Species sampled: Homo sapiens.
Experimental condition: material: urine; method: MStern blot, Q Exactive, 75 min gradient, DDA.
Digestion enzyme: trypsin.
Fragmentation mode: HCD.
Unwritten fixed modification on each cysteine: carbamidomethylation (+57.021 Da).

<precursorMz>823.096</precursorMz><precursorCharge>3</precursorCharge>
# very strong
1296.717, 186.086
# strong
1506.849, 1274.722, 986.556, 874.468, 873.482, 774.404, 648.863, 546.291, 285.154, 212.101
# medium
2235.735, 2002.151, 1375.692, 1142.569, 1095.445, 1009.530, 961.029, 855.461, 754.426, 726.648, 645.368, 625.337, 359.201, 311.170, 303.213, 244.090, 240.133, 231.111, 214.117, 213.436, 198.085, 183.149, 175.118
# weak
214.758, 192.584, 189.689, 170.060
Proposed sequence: GQVFDQNGNPLPNVIVEVQDRK picked at isotope +1 - strong
Modified residues: none | Molecular formula: C107H172N32O35 | Matched intensity: 71% | Bonds covered: 10 of 21 | Protein: Carboxypeptidase M (CPM, P14384) | Organism: Homo sapiens | Neutral mass: 2466.266 Da (M+1 peak)
Ions assigned:
b2 186.09
internal-NP 212.10
internal-NV 214.12
internal-DQ 244.09
b3 285.15
y2 303.21
internal-PNV 311.17
y4 546.29
y5 645.37
y11^2 648.86
y6 774.40
y7-18 855.46
y7 873.48
y8 986.56
y11 1296.72
y13 1506.85